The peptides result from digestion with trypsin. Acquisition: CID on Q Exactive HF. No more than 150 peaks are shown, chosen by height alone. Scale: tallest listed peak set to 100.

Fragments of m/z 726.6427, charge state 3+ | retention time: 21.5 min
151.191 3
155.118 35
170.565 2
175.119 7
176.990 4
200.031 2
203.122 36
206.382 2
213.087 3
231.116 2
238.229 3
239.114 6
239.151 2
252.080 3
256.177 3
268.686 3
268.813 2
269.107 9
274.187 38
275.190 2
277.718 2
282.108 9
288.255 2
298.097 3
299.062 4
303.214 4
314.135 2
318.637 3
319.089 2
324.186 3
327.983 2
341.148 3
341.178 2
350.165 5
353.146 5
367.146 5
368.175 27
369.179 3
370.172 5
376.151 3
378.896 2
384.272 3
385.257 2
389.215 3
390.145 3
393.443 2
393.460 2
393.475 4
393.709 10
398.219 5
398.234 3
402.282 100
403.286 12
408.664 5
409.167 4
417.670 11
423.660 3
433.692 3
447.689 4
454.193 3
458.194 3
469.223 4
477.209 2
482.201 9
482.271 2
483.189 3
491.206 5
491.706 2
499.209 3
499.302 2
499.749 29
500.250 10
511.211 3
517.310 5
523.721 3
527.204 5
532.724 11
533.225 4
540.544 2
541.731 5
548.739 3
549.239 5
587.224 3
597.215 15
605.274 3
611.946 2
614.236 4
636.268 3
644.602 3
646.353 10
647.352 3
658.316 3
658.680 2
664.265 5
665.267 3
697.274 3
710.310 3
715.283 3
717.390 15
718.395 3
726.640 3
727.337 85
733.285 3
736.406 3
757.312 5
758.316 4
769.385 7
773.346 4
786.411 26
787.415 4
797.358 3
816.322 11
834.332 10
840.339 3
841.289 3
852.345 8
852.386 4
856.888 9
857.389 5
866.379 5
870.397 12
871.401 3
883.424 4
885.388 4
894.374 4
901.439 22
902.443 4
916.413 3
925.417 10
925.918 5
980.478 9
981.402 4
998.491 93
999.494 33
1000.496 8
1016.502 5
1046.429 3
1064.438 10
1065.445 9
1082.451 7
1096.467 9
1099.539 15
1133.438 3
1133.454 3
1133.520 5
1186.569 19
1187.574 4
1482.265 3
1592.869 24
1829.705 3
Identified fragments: 402.28 = y3, 998.49 = y9-H3PO4, 203.12 = a2, 999.49 = y9-H3PO4 iso1, 499.75 = y9-H3PO4++, 368.18 = b3, 786.41 = y7-H3PO4, 901.44 = y8-H3PO4, 1186.57 = y11-H3PO4, 717.39 = y6, 1099.54 = y10-H3PO4, 403.29 = y3 iso1, 532.72 = b9-H2O++, 500.25 = int EDVR, 646.35 = y5, 1064.44 = b9-H2O, 925.42 = y16-H3PO4++, 393.71 = y7-H3PO4++, 856.89 = y15-H3PO4++, 1065.45 = b9-H2O iso1, 269.11 = int MH, 482.20 = b8-H2O++, 1096.47 = y9, 1000.50 = y9-H3PO4 iso2, 1082.45 = b9, 239.11 = int HT, 925.92 = y16-H3PO4++ iso1, 857.39 = y15-H3PO4++ iso1, 517.31 = y4, 757.31 = b6, 527.20 = int HTQC(+57.02), 866.38 = y7-H2O, 491.21 = b8++, 541.73 = b9++, 350.17 = b3-H2O, 447.69 = b7++, 533.23 = b9-H2O++ iso1, 902.44 = y8-H3PO4 iso1, 1187.57 = y11-H3PO4 iso1, 787.42 = y7-H3PO4 iso1, 981.40 = b8, 469.22 = b4, 303.21 = y2, 758.32 = b6 iso1, 894.37 = b7, 726.64 = precursor+++, 213.09 = int PD, 548.74 = y9++, 718.40 = y6 iso1, 256.18 = int VR, 433.69 = y7-H2O++, 298.10 = int C(+57.02)H, 369.18 = b3 iso1, 647.35 = y5 iso1, 384.27 = y3-H2O, 390.15 = int TQC(+57.02), 385.26 = y3-NH3, 499.30 = y4-H2O, 491.71 = b8++ iso1, 314.14 = int TPD, 231.12 = b2
Potential peptides:
#1 VMHTQC(+57.02)HSTPDS(+79.97)AEDVRK: 99%
PTMs: carbamidomethylation on C6 and phosphorylation on S12
Molecular formula: C84H137N28O34PS2
Calculated monoisotopic mass: 2176.9031 Da
Precursor error: +1.5 ppm
Intensity explained: 57%
Bond coverage: 12 of 17
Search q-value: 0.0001
Precursor neutral mass: 2176.906 Da